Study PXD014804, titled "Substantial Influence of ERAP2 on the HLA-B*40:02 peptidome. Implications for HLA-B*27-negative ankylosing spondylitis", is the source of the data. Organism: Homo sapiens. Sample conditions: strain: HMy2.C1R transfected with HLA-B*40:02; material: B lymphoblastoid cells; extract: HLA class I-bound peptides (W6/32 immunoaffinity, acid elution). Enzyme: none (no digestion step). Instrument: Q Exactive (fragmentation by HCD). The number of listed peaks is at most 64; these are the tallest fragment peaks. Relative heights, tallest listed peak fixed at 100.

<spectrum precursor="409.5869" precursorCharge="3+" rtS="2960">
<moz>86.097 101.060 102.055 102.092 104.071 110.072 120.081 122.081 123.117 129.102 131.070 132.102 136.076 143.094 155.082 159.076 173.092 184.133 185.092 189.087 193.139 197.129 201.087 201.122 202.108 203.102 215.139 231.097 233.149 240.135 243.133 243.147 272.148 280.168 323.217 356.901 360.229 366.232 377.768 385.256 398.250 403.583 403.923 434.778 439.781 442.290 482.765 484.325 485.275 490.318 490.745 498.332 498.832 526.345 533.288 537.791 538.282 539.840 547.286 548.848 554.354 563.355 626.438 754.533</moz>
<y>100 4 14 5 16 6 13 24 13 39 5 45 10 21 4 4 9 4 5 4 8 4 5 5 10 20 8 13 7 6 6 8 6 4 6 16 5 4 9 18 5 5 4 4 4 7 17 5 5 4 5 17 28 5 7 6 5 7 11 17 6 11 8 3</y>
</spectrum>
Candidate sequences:
1. TEIEKKLPRL [0.99]
Mods: none; Chemical formula: C55H99N15O16; Calculated monoisotopic mass: 1225.7394 Da; Matched intensity: 43%; Bond coverage: 7 of 9; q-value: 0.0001; Source protein: Telomere-associated protein RIF1 (RIF1, Q5UIP0); Residues: 47-56; Order not shown by the fragments: K6-L7, P8-R9
What each peak is:
- 86.097: immonium L/I
- 132.102: y1
- 498.832: y8^2
- 203.102: a2
- 385.256: y3
- 102.055: immonium E
- 231.097: b2
- 563.355: y9^2
- 377.768: y6^2
- 626.438: y5
- 215.139: int. EI-CO
- 442.290: y7^2
- 243.133: int. EI
- 554.354: y9-H2O^2
- 403.583: p-H2O^3
- 490.318: y8-NH3^2
- 754.533: y6